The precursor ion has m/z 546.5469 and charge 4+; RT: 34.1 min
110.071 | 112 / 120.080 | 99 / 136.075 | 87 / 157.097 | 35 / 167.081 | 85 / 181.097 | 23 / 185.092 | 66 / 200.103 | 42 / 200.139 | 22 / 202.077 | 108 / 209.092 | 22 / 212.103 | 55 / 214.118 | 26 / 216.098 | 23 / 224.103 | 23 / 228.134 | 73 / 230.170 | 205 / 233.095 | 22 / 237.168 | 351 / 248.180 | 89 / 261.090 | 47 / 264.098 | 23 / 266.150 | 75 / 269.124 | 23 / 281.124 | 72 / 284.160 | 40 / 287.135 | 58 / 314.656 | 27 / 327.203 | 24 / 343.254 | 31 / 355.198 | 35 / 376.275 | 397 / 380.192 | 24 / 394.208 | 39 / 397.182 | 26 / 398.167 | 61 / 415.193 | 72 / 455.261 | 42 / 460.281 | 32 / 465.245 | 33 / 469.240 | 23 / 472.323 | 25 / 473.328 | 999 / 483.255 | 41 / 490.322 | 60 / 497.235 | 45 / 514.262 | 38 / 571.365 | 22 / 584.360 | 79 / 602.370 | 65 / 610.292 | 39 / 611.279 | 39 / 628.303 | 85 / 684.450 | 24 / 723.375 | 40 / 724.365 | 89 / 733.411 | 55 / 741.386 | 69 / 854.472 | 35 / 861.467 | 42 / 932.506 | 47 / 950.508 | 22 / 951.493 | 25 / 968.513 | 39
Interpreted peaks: 376.275: y1+ | 473.328: y2+ | 237.168: y2++ | 602.370: y3+ | 733.411: y4+ | 861.467: y6+ | 932.506: y7+ | 216.098: b2+ | 287.135: b3+ | 415.193: b4+ | 514.262: b5+ | 628.303: b6+ | 741.386: b7+ | 854.472: b8+ | 968.513: b9+ | 584.360: y3-H2O+ | 269.124: b3-H2O+ | 397.182: b4-H2O+ | 398.167: b4-NH3+ | 497.235: b5-NH3+ | 610.292: b6-H2O+ | 611.279: b6-NH3+ | 723.375: b7-H2O+ | 724.365: b7-NH3+ | 950.508: b9-H2O+ | 951.493: b9-NH3+ | 157.097: int. PS-CO | 167.081: int. PS-H2O | 185.092: int. PS | 200.103: int. AQ | 200.139: int. QV-CO | 212.103: int. NP | 214.118: int. VN | 228.134: int. QV | 233.095: int. ME-CO | 261.090: int. ME | 266.150: int. PSV-H2O | 284.160: int. PSV | 327.203: int. VNL | 355.198: int. PSVA | 455.261: int. QVNL | 483.255: int. PSVAGA | 230.170: tag ion
Rank 1: QSAQVNLLNPSVAGAMEPK[TMT6plex]
Conf.: 0.65
Other contenders: QSAQVNILNPSVAGAMEPK[TMT6plex] - 0.30
Mass alone cannot separate the I and L versions.
Observed mass: 2182.158 Da

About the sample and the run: The sample was taken from Chryseobacterium sp. P567. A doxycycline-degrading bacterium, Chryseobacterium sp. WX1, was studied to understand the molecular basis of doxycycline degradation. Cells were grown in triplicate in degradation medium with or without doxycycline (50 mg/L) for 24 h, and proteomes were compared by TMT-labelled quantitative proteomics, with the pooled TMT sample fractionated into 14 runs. The sample: strain: WX1; material: cells; time: 24 h; medium: doxycycline degradation medium. The peptides result from digestion with trypsin. Fragmentation: HCD; instrument: Orbitrap Exploris 480.